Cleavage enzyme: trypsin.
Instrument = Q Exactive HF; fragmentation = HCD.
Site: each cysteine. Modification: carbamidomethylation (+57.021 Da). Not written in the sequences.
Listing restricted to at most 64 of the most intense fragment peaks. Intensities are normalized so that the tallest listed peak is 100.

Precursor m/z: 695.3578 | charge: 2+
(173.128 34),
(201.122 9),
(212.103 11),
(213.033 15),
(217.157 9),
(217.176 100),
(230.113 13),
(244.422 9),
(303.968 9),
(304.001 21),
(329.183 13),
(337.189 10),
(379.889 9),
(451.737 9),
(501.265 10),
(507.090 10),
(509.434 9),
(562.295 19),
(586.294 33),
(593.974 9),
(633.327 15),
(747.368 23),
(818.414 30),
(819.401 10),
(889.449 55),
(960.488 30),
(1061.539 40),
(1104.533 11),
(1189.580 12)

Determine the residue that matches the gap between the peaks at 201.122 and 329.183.
A residue mass of 128.059, that of glutamine (Q), matches the observed gap of 128.061.

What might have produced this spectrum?
* TVQTAAANAASSAAR (99%)

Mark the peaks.
a2 = 173.128, b2 = 201.122, internal-QT-H2O = 212.103, internal-QT = 230.113, b3 = 329.183, b5 = 501.265, y6 = 562.295, y13-H2O²⁺ = 586.294, y7 = 633.327, y8 = 747.368, y9 = 818.414, y10 = 889.449, y11 = 960.488, y12 = 1061.539, y13 = 1189.580

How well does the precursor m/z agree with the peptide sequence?
The calculated m/z is 695.3577, so the error is +0.2 ppm.

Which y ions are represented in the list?
y6, y7, y8, y9, y10, y11, y12 and y13.

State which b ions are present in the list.
b2, b3 and b5.

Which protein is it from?
Secretory carrier-associated membrane protein (scamp1, Q6P0B3), residues 317 to 331.